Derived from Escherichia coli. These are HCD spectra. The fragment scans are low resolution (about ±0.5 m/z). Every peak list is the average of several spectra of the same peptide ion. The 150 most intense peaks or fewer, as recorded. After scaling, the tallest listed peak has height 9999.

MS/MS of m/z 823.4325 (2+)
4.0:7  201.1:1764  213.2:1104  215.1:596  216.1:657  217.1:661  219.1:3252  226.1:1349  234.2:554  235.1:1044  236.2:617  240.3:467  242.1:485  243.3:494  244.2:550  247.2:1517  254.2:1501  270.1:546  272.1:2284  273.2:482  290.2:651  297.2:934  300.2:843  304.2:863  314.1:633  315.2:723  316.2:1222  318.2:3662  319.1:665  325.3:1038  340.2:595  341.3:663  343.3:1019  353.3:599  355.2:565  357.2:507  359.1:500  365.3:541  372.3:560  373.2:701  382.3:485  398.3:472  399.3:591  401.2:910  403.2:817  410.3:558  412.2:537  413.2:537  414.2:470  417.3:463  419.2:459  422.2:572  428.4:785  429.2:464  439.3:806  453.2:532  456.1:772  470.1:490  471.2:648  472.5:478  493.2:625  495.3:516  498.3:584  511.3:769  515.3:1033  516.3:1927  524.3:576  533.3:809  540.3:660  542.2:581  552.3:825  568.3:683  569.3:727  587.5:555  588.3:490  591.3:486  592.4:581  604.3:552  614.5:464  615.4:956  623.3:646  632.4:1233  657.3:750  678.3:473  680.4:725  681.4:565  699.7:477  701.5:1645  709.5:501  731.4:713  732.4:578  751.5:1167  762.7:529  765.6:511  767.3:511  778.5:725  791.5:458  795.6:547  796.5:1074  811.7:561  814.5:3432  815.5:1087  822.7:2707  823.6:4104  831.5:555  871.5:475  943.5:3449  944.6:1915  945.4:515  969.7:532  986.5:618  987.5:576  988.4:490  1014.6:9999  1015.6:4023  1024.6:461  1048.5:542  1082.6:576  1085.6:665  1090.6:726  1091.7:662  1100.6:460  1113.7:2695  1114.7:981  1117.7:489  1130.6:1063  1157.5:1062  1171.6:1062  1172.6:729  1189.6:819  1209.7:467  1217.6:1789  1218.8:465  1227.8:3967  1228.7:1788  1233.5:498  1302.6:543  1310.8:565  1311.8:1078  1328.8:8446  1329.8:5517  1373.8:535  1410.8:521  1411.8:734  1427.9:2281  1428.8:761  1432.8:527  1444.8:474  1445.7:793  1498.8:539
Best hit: M(+15.99)AVTNVAELNALVER
Probability correct: 99%
PTMs: oxidation on M1; Elemental formula: C69H120N20O24S; Calculated monoisotopic mass: 1644.8505 Da; Taxon: Escherichia coli; Order not shown by the fragments: E8-L9, E14-R15
Peaks accounted for: 304.2 y2, 403.2 y3, 587.5 y5, 701.5 y6, 943.5 y8, 1014.6 y9, 1113.7 y10, 1227.8 y11, 1328.8 y12, 1427.9 y13, 1498.8 y14, 219.1 b2, 318.2 b3, 419.2 b4, 533.3 b5, 632.4 b6, 1130.6 b11, 796.5 y7-H2O, 1209.7 y11-H2O, 1310.8 y12-H2O, 1311.8 y12-NH3, 201.1 b2-H2O, 300.2 b3-H2O, 401.2 b4-H2O, 515.3 b5-H2O, 516.3 b5-NH3, 615.4 b6-NH3, 290.2 a3, 944.6 y8 isotope, 1015.6 y9 isotope, 1114.7 y10 isotope, 1228.7 y11 isotope, 1329.8 y12 isotope, 1428.8 y13 isotope